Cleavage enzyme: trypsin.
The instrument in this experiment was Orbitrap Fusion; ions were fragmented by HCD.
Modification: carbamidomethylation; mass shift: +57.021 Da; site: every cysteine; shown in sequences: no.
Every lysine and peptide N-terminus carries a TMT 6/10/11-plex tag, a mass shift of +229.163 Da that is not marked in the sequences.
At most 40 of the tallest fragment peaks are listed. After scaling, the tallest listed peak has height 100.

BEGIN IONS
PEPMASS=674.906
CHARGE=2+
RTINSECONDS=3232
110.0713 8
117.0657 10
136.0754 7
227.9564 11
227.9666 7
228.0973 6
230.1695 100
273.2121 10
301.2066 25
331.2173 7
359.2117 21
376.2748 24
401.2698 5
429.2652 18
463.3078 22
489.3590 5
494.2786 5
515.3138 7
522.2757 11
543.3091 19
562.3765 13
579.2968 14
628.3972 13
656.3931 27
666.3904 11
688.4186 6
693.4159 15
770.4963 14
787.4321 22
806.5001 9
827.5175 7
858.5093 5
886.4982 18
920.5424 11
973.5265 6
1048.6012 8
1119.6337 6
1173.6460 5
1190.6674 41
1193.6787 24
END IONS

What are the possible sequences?
AQNLMVSK (0.99)

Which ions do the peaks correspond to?
230.1695 tag ion | 273.2121 a1 | 301.2066 b1 | 376.2748 y1 | 401.2698 a2 | 429.2652 b2 | 463.3078 y2 | 515.3138 a3 | 543.3091 b3 | 562.3765 y3 | 628.3972 a4 | 656.3931 b4 | 666.3904 precursor-NH3++ | 693.4159 y4 | 787.4321 b5 | 806.5001 y5 | 858.5093 a6 | 886.4982 b6 | 920.5424 y6 | 973.5265 b7 | 1048.6012 y7